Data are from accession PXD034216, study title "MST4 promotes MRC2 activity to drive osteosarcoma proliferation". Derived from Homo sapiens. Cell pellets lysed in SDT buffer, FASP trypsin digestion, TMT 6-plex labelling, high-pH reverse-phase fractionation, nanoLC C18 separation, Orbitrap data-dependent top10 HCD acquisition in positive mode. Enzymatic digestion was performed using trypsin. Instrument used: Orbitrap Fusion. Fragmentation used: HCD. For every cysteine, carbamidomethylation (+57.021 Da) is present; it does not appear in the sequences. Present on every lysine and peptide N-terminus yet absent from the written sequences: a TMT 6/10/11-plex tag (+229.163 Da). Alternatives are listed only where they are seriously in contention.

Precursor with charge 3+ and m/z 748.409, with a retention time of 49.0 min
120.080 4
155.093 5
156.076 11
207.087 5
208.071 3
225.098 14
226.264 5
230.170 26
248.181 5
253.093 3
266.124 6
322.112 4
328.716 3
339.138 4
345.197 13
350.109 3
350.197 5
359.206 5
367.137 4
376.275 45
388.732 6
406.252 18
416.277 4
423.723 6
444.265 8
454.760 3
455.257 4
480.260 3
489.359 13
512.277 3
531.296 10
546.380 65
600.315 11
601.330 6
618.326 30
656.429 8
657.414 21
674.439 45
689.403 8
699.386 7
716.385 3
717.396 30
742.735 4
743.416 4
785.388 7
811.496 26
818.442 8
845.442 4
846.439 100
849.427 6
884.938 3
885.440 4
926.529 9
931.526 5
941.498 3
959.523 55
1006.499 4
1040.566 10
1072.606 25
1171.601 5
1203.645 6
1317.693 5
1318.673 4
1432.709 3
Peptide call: DVSSVELLMNN(+0.98)HQGIK
Confidence: good, 85%
Close rivals: DVSSVELLMN(+0.98)NHQGIK (speculative, 15%)
The peaks do not settle the modification site.
Modifications: deamidation on N11; Molecular formula: C91[13C]8H165N23[15N]2O31S; Theoretical neutral mass: 2242.2033 Da; Bonds covered: 15 of 15; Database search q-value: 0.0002; Protein: Spectrin beta chain, non-erythrocytic 1 (SPTBN1, Q01082); Protein's organism: Homo sapiens
Fragment matches (best match):
  376.275 y1 +K
  489.359 y2 +I
  546.380 y3 +G
  674.439 y4 +Q
  811.496 y5 +H
  406.252 y5++
  926.529 y6 +N(+0.98)
  1040.566 y7 +N
  1171.601 y8 +M
  699.386 y10++ +LL
  345.197 b1 +D
  444.265 b2 +V
  531.296 b3 +S
  618.326 b4 +S
  717.396 b5 +V
  846.439 b6 +E
  959.523 b7 +L
  1072.606 b8 +L
  1203.645 b9 +M
  1317.693 b10 +N
  1432.709 b11 +N(+0.98)
  785.388 b12++ +H
  849.427 b13++ +Q
  656.429 y4-H2O
  657.414 y4-NH3
  455.257 y6-NH3++
  512.277 y7-NH3++
  600.315 b4-H2O
  689.403 a5
  818.442 a6
  931.526 a7
  742.735 precursor-NH3+++
  225.098 N(+0.98)H-CO internal
  253.093 N(+0.98)H internal
  266.124 HQ internal
  367.137 NN(+0.98)H internal
  230.170 intact tag